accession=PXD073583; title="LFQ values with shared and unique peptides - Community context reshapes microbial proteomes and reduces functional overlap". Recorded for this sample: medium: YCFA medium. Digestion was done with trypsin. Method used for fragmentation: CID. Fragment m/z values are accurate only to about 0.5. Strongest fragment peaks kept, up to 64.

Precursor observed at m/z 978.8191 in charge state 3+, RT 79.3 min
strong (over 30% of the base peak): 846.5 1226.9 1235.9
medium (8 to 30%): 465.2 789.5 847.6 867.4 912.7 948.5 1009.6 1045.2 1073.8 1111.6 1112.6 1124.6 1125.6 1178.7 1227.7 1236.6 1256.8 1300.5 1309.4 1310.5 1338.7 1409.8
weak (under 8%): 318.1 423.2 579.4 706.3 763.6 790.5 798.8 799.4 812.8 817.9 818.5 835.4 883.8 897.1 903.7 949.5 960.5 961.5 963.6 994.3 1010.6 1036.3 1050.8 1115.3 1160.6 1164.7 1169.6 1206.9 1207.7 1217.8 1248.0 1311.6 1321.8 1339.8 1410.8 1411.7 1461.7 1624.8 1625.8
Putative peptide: GFIFPGSEIYGGLANTWDYGPLGVEFK, 99%
Mods: none
Formula: C141H196N30O39
Theoretical neutral mass: 2933.4276 Da
Explained intensity: 77%
Taxon: Butyrivibrio fibrisolvens
Order taken from the database: G1-I3, P5-S7, G11-L13, N15-T16, P21-L22, G23-V24, E25-K27
Fragment assignments: 318.1 (b3) | 423.2 (y3) | 465.2 (b4) | 579.4 (y5) | 763.6 (y13(2+)) | 789.5 (y7) | 790.5 (y7 iso1) | 835.4 (b8) | 846.5 (y8) | 847.6 (y8 iso1) | 897.1 (b17-H2O(2+)) | 912.7 (y17(2+)) | 948.5 (b9) | 949.5 (b9 iso1) | 963.6 (b18(2+)) | 994.3 (y18(2+)) | 1009.6 (y9) | 1010.6 (y9 iso1) | 1045.2 (b19(2+)) | 1050.8 (y19(2+)) | 1073.8 (b20(2+)) | 1111.6 (b10) | 1112.6 (b10 iso1) | 1115.3 (y20(2+)) | 1124.6 (y10) | 1125.6 (y10 iso1) | 1169.6 (b22-H2O(2+)) | 1178.7 (b22(2+)) | 1226.9 (y23-H2O(2+)) | 1235.9 (y23(2+)) | 1256.8 (b24(2+)) | 1309.4 (y24(2+)) | 1338.7 (b13) | 1339.8 (b13 iso1) | 1409.8 (b14) | 1410.8 (b14 iso1) | 1624.8 (b16) | 1625.8 (b16 iso1)